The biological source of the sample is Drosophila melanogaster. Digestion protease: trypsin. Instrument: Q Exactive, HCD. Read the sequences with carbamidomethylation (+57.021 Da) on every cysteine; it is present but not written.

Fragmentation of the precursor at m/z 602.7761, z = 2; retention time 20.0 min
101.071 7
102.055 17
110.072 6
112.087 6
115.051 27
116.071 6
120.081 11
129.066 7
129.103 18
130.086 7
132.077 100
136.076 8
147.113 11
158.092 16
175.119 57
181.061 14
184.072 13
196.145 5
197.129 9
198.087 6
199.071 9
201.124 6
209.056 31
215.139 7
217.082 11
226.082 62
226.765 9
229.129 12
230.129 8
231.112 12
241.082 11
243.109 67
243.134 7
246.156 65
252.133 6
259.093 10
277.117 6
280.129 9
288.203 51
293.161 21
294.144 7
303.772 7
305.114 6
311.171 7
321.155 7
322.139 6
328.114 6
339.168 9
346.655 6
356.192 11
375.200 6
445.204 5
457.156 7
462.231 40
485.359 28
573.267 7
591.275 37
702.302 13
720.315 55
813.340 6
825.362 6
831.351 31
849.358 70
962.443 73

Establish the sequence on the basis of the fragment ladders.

From precursor m/z 602.7761 and charge 2+, the neutral mass comes to 1203.538 Da.

Series: y; read from: C-terminus; start: water plus a proton (19.018):
y1 175.119: +156.101 = R
y2 246.156: +71.037 = A
y3 375.200: +129.044 = E
y4 462.231: +87.031 = S
y5 591.275: +129.044 = E
y6 720.315: +129.040 = E
y7 849.358: +129.043 = E
y8 962.443: +113.085 = L/I
Going from the last y ion to the whole peptide (MH+): 242.10 = possibly N + Q

b series, N-terminal residue first, counted from a proton (1.007):
b2 243.109: +242.102 = possibly N + Q
b3 356.192: +113.083 = L/I

The steps fix <gap 242.102>LEEESEAR, where a mass stands for residues that they leave open. Any L could be I.

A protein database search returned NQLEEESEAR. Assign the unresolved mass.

NQ accounts for the 242.102 gap (calc. 242.102).
The peptide's calculated mass is 1203.537 Da.

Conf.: firm
Explained peaks: immonium Q (101.071) | immonium E (102.055) | immonium R-NH3 (112.087) | y1-NH3 (158.092) | y1 (175.119) | int ES-H2O (199.071) | int LE-CO (215.139) | int ES (217.082) | b2-NH3 (226.082) | y2-NH3 (229.129) | int EE-H2O (241.082) | b2 (243.109) | int LE (243.134) | y2 (246.156) | int EE (259.093) | b3-NH3 (339.168) | b3 (356.192) | y3 (375.200) | y4-NH3 (445.204) | y4 (462.231) | y5-H2O (573.267) | y5 (591.275) | y6-H2O (702.302) | y6 (720.315) | y7-H2O (831.351) | y7 (849.358) | y8 (962.443)